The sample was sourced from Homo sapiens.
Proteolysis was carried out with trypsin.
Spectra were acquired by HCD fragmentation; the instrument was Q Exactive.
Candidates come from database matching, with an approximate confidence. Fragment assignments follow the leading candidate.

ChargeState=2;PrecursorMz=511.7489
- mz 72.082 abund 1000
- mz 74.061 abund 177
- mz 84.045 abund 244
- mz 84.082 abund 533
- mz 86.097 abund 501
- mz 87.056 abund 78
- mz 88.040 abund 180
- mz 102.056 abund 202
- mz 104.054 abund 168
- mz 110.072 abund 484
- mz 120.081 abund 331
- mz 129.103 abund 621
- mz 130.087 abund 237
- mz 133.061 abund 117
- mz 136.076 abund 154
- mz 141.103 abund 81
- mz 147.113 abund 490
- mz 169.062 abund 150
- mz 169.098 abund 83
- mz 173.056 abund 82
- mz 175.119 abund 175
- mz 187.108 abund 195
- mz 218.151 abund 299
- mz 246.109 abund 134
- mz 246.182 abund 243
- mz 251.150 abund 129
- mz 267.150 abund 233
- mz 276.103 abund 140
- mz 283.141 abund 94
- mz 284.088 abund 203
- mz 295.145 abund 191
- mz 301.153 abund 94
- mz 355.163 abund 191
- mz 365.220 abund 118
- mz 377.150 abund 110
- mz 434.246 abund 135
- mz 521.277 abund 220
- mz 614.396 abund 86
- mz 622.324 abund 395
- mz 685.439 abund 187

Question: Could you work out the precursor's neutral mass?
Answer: M = (m/z − 1.00728) × 2 = 1021.483 Da.

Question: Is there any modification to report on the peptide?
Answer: No, nothing to report.

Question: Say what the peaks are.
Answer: 147.11 [y1 +K], 246.18 [y2 +V], 434.25 [y4 +GM], 521.28 [y5 +S], 622.32 [y6 +T], 129.10 [y1-H2O], 130.09 [y1-NH3], 169.06 [b2-H2O], 284.09 [b3-H2O], 102.06 [a1], 246.11 [int TSG], 276.10 [int SGM], 377.15 [int TSGM], 72.08 [imm(V)], 74.06 [imm(T)], 84.05 [imm(E-H2O)], 84.08 [imm(K-NH3)], 88.04 [imm(D)], 104.05 [imm(M)]

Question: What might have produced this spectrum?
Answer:
1. EGDVTSGMVK	almost certain